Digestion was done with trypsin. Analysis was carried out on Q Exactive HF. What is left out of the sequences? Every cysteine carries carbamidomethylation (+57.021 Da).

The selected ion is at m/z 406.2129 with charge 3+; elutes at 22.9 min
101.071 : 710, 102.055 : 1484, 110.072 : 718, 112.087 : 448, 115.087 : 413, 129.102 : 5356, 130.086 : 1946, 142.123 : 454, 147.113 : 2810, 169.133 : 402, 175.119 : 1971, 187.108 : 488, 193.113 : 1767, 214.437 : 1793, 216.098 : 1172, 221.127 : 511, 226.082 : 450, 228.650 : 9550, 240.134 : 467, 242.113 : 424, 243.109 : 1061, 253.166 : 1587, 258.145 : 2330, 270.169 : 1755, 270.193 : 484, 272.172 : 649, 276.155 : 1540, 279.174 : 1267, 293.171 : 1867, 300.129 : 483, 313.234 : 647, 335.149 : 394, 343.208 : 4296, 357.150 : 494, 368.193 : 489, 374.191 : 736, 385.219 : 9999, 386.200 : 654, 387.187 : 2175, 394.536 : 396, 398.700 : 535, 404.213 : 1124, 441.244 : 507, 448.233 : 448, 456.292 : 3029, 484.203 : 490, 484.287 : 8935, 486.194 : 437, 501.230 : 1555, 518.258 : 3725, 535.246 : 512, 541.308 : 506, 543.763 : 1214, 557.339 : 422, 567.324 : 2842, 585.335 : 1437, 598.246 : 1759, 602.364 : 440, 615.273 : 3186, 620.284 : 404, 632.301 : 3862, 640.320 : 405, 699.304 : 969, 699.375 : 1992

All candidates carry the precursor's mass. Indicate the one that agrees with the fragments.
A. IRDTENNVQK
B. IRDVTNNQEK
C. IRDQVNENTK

Best fit: B

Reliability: 99%
Fragment ions: {"imm. Q": 101.071, "imm. E": 102.055, "imm. R-NH3": 112.087, "y(1)-H2O": 129.102, "y(1)-NH3": 130.086, "y(1)": 147.113, "b(3)++": 193.113, "int TN": 216.098, "int NQ": 243.109, "b(2)-NH3": 253.166, "y(2)-H2O": 258.145, "b(2)": 270.193, "y(2)": 276.155, "b(5)++": 293.171, "int NNQ": 357.150, "b(3)-NH3": 368.193, "b(3)": 385.219, "y(3)-H2O": 386.200, "y(3)-NH3": 387.187, "b(7)-NH3++": 398.700, "y(3)": 404.213, "a(4)": 456.292, "b(4)": 484.287, "int NNQE": 486.194, "y(4)-NH3": 501.230, "y(4)": 518.258, "y(9)-NH3++": 543.763, "a(5)": 557.339, "b(5)-H2O": 567.324, "b(5)": 585.335, "y(5)-NH3": 615.273, "y(5)": 632.301, "b(6)": 699.375}